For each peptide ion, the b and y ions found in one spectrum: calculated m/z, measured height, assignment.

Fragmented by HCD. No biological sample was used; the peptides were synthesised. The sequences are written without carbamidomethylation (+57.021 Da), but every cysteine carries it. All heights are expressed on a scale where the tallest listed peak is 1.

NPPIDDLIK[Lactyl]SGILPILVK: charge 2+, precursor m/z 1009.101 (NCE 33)
#1 147.113,0.167 y1
#2 212.103,0.149 b2
#3 246.181,0.157 y2
#4 309.156,0.160 b3
#5 359.265,0.275 y3
#6 422.240,0.071 b4
#7 472.349,0.027 y4
#8 537.267,0.038 b5
#9 539.793,0.025 b9^2
#10 569.402,1.000 y5
#11 652.294,0.048 b6
#12 682.486,0.236 y6
#13 765.378,0.073 b7
#14 773.430,0.018 b14^2
#15 795.570,0.039 y7
#16 852.592,0.235 y8
#17 878.462,0.131 b8
#18 903.553,0.018 y16^2
#19 939.624,0.376 y9
#20 952.079,0.381 y17^2
#21 1078.578,0.066 b9
#22 1139.740,0.478 y10
#23 1165.610,0.025 b10
#24 1222.631,0.096 b11
#25 1252.824,0.245 y11
#26 1335.715,0.128 b12
#27 1365.908,0.109 y12
#28 1448.800,0.047 b13
#29 1480.935,0.092 y13
#30 1545.852,0.015 b14
#31 1595.962,0.117 y14
#32 1658.936,0.011 b15
#33 1709.046,0.039 y15
#34 1806.099,0.175 y16

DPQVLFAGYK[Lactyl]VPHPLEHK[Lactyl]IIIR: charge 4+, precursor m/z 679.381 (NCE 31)
#1 175.119,0.431 y1
#2 213.087,0.256 b2
#3 257.689,0.014 y4^2
#4 288.203,0.125 y2
#5 341.146,0.559 b3
#6 426.277,0.033 y6^2
#7 440.214,0.560 b4
#8 508.640,0.022 y12^3
#9 514.371,0.112 y4
#10 547.340,0.027 y8^2
#11 553.298,0.366 b5
#12 595.866,0.593 y9^2
#13 648.707,0.175 y15^3
#14 664.396,0.177 y10^2
#15 667.679,0.063 b17^3
#16 672.386,0.082 y16^3
#17 700.366,0.247 b6
#18 712.922,1.000 y11^2
#19 721.409,0.022 y17^3
#20 762.456,0.303 y12^2
#21 771.404,0.105 b7
#22 828.425,0.087 b8
#23 847.469,0.012 b21^3
#24 851.546,0.009 y6
#25 862.515,0.149 y13^2
#26 932.486,0.024 b16^2
#27 944.046,0.125 y14^2
#28 972.557,0.465 y15^2
#29 980.589,0.086 y7
#30 991.488,0.117 b9
#31 1008.075,0.286 y16^2
#32 1081.610,0.246 y17^2
#33 1093.673,0.026 y8
#34 1138.152,0.065 y18^2
#35 1157.615,0.060 b19^2
#36 1190.726,0.763 y9
#37 1270.699,0.020 b21^2
#38 1424.837,0.033 y11
#39 1523.906,0.019 y12

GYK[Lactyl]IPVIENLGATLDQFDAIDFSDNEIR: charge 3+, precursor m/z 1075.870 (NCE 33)
#1 175.119,0.320 y1
#2 211.108,0.018 b3^2
#3 221.092,0.076 b2
#4 288.203,0.101 y2
#5 417.246,0.033 y3
#6 421.208,1.000 b3
#7 498.225,0.030 y8^2
#8 531.289,0.191 y4
#9 534.292,0.119 b4
#10 646.315,0.072 y5
#11 730.413,0.042 b6
#12 733.348,0.241 y6
#13 843.497,0.028 b7
#14 880.416,0.607 y7
#15 995.443,0.567 y8
#16 1059.541,0.029 b19^2
#17 1108.527,0.163 y9
#18 1179.564,0.233 y10
#19 1294.591,0.235 y11
#20 1346.659,0.039 y24^2
#21 1441.659,0.146 y12
#22 1569.718,0.053 y13
#23 1584.790,0.028 y27^2
#24 1684.745,0.086 y14
#25 1797.829,0.025 y15

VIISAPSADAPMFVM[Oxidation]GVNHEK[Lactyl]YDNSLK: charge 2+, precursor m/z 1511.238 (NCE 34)
#1 147.113,0.032 y1
#2 213.160,1.000 b2
#3 260.197,0.061 y2
#4 326.244,0.218 b3
#5 347.229,0.101 y3
#6 413.276,0.166 b4
#7 461.272,0.316 y4
#8 484.313,0.072 b5
#9 576.299,0.177 y5
#10 739.362,0.229 y6
#11 939.478,0.187 y7
#12 1048.993,0.082 y17^2
#13 1068.521,0.174 y8
#14 1084.511,0.073 y18^2
#15 1205.580,0.194 y9
#16 1269.586,0.120 y22^2
#17 1319.623,0.287 y10
#18 1418.691,0.069 y11
#19 1475.713,0.187 y12
#20 1622.748,0.075 y13
#21 1721.816,0.052 y14

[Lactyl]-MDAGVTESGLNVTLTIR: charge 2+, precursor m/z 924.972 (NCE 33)
#1 175.119,0.589 y1
#2 288.203,0.159 y2
#3 389.251,0.347 y3
#4 502.335,0.181 y4
#5 603.382,0.378 y5
#6 702.451,0.119 y6
#7 816.494,0.300 y7
#8 929.578,0.135 y8
#9 986.599,0.460 y9
#10 1073.631,0.682 y10
#11 1202.674,0.400 y11
#12 1303.722,1.000 y12
#13 1402.790,0.054 y13
#14 1459.812,0.122 y14

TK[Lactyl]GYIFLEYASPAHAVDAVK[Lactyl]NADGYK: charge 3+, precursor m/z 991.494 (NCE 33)
#1 147.113,0.414 y1
#2 302.171,1.000 b2
#3 310.176,0.106 y2
#4 359.193,0.989 b3
#5 367.198,0.607 y3
#6 482.225,0.175 y4
#7 522.256,0.403 b4
#8 553.262,0.229 y5
#9 667.305,0.283 y6
#10 730.362,0.137 y13^2
#11 782.408,0.116 b6
#12 814.407,0.258 y15^2
#13 857.923,0.177 y16^2
#14 867.421,0.399 y7
#15 893.442,0.140 y17^2
#16 966.489,0.186 y8
#17 974.974,0.242 y18^2
#18 1037.526,0.374 y9
#19 1039.495,0.174 y19^2
#20 1096.037,0.229 y20^2
#21 1152.553,0.335 y10
#22 1169.571,0.476 y21^2
#23 1226.113,0.312 y22^2
#24 1251.622,0.306 y11
#25 1307.645,0.130 y23^2
#26 1322.659,0.421 y12
#27 1336.156,0.195 y24^2
#28 1459.718,0.201 y13
#29 1627.807,0.423 y15
#30 1714.839,0.152 y16
#31 1785.877,0.081 y17

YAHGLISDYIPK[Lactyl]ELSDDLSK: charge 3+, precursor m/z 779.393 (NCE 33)
#1 147.113,0.302 y1
#2 234.145,0.104 y2
#3 235.108,0.262 b2
#4 328.182,0.072 b6^2
#5 347.229,0.056 y3
#6 372.167,0.093 b3
#7 429.188,0.069 b4
#8 462.256,0.081 y4
#9 510.743,0.029 b9^2
#10 542.272,0.241 b5
#11 577.283,0.037 y5
#12 602.309,0.784 y10^2
#13 655.356,0.162 b6
#14 664.315,0.164 y6
#15 777.399,0.143 y7
#16 780.391,0.079 b13^2
#17 857.415,0.541 b8
#18 906.441,0.253 y8
#19 1020.479,0.654 b9
#20 1106.558,0.118 y9
#21 1133.563,0.173 b10
#22 1203.610,1.000 y10

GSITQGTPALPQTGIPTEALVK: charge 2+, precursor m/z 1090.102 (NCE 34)
#1 147.113,0.065 y1
#2 246.181,0.065 y2
#3 258.145,0.074 b3
#4 359.193,0.097 b4
#5 359.265,0.068 y3
#6 430.302,0.082 y4
#7 559.345,0.037 y5
#8 627.359,0.056 y12^2
#9 645.320,0.053 b7
#10 757.445,0.943 y7
#11 870.529,0.034 y8
#12 926.494,0.039 b10
#13 927.551,0.138 y9
#14 1028.599,0.126 y10
#15 1253.710,1.000 y12
#16 1366.794,0.145 y13
#17 1437.831,0.043 y14
#18 1534.884,0.521 y15
#19 1692.953,0.076 y17